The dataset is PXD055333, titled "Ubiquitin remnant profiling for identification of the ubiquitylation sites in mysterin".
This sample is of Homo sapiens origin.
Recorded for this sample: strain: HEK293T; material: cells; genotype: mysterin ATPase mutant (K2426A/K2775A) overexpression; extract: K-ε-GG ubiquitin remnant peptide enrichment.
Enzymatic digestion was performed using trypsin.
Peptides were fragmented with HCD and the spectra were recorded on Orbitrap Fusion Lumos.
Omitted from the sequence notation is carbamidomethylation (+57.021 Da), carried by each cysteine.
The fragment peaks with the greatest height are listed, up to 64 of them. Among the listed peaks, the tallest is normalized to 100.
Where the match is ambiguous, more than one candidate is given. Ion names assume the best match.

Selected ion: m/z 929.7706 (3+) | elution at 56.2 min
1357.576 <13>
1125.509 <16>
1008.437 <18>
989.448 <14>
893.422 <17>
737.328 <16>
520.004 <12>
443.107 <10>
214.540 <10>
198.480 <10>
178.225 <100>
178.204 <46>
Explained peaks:
1008.437 → y9
893.422 → y8
737.328 → y6
1125.509 → y19++
1357.576 → y12
ID: SLSHLPLHSSK[GG]EDAYDGVTSENMR [0.60] or other [0.40]
Measured neutral mass: 2786.290 Da